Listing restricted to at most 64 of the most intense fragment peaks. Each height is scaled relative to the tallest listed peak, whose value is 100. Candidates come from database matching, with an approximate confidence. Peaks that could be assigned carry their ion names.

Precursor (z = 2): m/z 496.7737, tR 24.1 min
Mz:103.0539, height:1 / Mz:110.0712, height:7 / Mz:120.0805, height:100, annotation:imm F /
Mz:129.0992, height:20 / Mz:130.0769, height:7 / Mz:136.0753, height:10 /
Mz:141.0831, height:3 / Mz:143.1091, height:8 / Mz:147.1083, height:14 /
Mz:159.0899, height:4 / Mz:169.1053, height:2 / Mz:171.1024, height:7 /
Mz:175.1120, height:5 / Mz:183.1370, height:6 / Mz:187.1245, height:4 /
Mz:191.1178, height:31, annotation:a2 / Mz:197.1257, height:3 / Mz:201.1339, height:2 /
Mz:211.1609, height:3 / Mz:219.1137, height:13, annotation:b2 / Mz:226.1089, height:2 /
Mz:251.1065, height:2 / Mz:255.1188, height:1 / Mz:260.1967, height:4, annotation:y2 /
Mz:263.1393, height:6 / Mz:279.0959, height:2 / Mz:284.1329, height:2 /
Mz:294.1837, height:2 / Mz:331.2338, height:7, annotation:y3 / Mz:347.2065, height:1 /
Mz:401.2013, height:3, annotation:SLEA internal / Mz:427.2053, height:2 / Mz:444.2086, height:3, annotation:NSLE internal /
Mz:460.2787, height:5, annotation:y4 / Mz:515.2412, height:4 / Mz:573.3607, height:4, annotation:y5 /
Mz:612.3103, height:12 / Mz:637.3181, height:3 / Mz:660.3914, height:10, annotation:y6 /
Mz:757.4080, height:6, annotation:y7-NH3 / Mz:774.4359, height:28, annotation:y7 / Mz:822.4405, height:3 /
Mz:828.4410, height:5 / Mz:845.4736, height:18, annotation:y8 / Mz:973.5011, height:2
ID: FANSLEALK
Conf.: 0.99
Not ruled out: n/a
Chemical formula: C45H73N11O14; Mass error: -1.0 ppm; Matched intensity: 60%; Observed mass: 991.533 Da; Residues the ladder does not order: L8-K9

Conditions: The digesting enzyme was trypsin.